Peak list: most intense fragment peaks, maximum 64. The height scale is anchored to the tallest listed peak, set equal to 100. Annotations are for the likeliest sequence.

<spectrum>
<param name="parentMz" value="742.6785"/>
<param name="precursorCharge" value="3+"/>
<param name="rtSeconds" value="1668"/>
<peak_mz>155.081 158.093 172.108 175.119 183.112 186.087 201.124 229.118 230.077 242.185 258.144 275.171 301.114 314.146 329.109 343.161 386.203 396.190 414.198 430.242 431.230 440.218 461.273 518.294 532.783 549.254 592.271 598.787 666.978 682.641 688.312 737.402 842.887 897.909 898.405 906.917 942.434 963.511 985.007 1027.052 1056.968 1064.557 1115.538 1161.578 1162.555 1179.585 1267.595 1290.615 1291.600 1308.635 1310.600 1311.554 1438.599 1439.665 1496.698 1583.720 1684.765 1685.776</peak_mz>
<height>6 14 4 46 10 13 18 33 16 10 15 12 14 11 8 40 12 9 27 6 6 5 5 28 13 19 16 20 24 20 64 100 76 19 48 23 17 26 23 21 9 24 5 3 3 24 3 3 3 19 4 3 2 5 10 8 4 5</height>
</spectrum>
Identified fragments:
y2 +QK: 275.171
y4 +SV: 461.273
y5 +G: 518.294
y9: 963.511
y10 +T: 1064.557
y10++: 532.783
y11 +D: 1179.585
y12 +E: 1308.635
y13 +M: 1439.665
y14 +G: 1496.698
y15 +S: 1583.720
y16 +T: 1684.765
y16++: 842.887
y17++ +Q: 906.917
y18++ +A: 942.434
y20++ +DN: 1056.968
b2 +LD: 229.118
b3 +N: 343.161
b4 +A: 414.198
y2-NH3: 258.144
y11-H2O: 1161.578
y11-NH3: 1162.555
y12-H2O: 1290.615
y12-NH3: 1291.600
y17-H2O++: 897.909
y17-NH3++: 898.405
b4-H2O: 396.190
a2: 201.124
a4: 386.203
internal-NA-CO: 158.093
internal-NA: 186.087
internal-DN: 230.077
internal-DNA: 301.114
internal-NAQ: 314.146
y16 isotope: 1685.776
Sequences that fit:
#1 LDNAQTSGMEDTSETKGSVQK (99%)
Modifications: none
Formula: C88H148N26O39S
Theoretical neutral mass: 2225.0118 Da
Precursor error: +0.9 ppm
Matched intensity: 59%
Bonds covered: 15 of 20
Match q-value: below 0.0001
Organism: Mus musculus
Neutral mass: 2225.014 Da
Residues whose order the peaks leave open: S13-K16, S18-V19, Q20-K21

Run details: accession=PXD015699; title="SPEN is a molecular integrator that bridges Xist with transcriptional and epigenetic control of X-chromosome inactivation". This one is from Mus musculus. Experimental condition: material: nuclear extract; extract: GFP-trap immunoprecipitate. Proteins were cut into peptides with trypsin. Acquisition: HCD on Q Exactive HF-X.